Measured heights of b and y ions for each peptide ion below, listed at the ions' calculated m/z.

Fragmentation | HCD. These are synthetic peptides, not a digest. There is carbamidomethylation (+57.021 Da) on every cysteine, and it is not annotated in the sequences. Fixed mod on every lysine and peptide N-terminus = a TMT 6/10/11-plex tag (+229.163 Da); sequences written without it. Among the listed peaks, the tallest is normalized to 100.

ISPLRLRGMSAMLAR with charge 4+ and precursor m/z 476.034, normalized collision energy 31
175.119	67	y1
359.240	100	y3
430.286	33	b2
490.281	67	y4
514.965	33	b12^3
552.660	67	b13^3
576.339	67	b14^3

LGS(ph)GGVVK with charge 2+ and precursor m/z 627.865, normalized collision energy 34
343.254	63	b1
376.276	100	y1
400.276	35	b2
475.344	42	y2
567.274	2	b3
574.413	12	y3
631.434	13	y4
681.317	4	b5
688.456	60	y5
780.385	6	b6
855.454	3	y6
879.454	6	b7
912.475	1	y7

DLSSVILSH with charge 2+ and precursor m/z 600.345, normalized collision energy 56
156.077	100	y1
243.109	19	y2
345.197	54	b1
458.281	22	b2
545.313	41	b3
632.345	56	b4
731.414	10	b5

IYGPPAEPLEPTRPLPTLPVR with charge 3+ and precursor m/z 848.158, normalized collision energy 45
175.119	80	y1
186.124	3	y3^2
274.187	2	y2
341.716	2	y6^2
343.254	85	b1
371.240	23	y3
484.324	9	y4
506.318	42	b2
524.835	2	y9^2
563.339	100	b3
585.372	4	y5
623.885	14	y11^2
660.392	11	b4
682.425	25	y6
793.475	16	y14^2
795.509	4	y7
828.482	19	b6
892.561	51	y8
942.041	2	y17^2
957.524	26	b7
990.568	3	y18^2
1019.078	3	y19^2
1086.617	2	b18^2
1100.610	4	y20^2
1167.661	3	b9
1246.763	3	y11
1296.704	2	b10
1585.942	2	y14